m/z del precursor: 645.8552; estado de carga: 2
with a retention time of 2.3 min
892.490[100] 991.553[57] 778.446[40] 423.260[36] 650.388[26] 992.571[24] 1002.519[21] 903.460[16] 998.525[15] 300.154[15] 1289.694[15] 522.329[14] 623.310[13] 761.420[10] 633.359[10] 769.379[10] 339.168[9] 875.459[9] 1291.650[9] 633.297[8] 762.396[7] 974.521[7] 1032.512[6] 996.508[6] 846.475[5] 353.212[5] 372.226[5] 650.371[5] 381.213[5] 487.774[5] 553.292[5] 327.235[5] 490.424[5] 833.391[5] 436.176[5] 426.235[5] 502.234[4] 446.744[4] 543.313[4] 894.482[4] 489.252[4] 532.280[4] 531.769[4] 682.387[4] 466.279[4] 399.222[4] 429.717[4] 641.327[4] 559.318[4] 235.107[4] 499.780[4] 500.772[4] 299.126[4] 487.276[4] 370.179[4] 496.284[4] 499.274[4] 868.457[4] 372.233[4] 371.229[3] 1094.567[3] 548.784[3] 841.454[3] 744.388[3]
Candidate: EGIVNQQVYLK [firm]
Precursor mass error: -1.6 ppm
Intensity explained: 58%
Source protein: T9SS C-terminal target domain-containing protein (D1632_00030, A0A3M7LGI3)
Protein's organism: Chryseobacterium nematophagum
Observed mass: 1289.696 Da
Order not fixed by the main ion series: E1-I3, Y9-K11
Peak identities:
423.26  y3
522.33  y4
650.39  y5
778.45  y6
892.49  y7
446.74  y7²⁺
991.55  y8
496.28  y8²⁺
300.15  b3
399.22  b4
641.33  b6
769.38  b7
868.46  b8
633.36  y5-NH3
761.42  y6-NH3
875.46  y7-NH3
974.52  y8-NH3
487.77  y8-NH3²⁺
381.21  b4-H2O
623.31  b6-H2O
371.23  a4

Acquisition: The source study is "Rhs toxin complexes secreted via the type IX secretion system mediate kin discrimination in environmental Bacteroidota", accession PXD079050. The material is from Chryseobacterium nematophagum. Overnight culture supernatants were filtered and proteins precipitated with TCA, then digested with trypsin by FASP. Peptides were run by nanoLC on a C18 Aurora column coupled to a timsTOF HT in DDA-PASEF mode. Sample details: material: culture supernatant (secreted proteins); genotype: wild type; time: overnight culture; extract: TCA precipitation. The enzyme used for digestion was trypsin. Spectra were acquired on timsTOF HT.